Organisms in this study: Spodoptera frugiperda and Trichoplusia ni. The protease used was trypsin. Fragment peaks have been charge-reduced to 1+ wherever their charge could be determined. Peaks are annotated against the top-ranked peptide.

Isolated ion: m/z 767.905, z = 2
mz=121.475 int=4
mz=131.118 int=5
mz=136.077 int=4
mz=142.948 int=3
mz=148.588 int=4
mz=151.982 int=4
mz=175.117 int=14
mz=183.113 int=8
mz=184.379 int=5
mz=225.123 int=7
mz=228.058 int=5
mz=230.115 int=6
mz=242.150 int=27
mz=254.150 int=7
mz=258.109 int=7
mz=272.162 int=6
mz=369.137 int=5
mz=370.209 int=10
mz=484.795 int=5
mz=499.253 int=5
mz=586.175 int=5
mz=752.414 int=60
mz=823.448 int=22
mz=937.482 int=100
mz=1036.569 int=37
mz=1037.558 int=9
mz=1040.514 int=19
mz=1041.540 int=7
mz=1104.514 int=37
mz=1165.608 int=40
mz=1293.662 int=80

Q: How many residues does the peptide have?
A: The peptide is 13 residues long.

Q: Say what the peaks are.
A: {"175.117": "y1 +R", "752.414": "y6", "823.448": "y7 +A", "937.482": "y8 +N", "1036.569": "y9 +V", "1165.608": "y10 +E", "1293.662": "y11 +Q", "242.150": "b2 +IQ", "370.209": "b3 +Q", "499.253": "b4 +E", "225.123": "b2-NH3", "230.115": "QE-CO internal", "258.109": "QE internal", "136.077": "immonium Y"}

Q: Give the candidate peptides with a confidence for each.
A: IQQEVNAPVYFAR, 0.99

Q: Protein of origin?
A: BOS complex subunit NCLN (LOC113502579, A0A7E5WIN3, Trichoplusia ni), residues 131 to 143.

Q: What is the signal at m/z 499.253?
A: The signal at m/z 499.253 corresponds to b4, namely the first 4 residues (IQQE), charge 1+.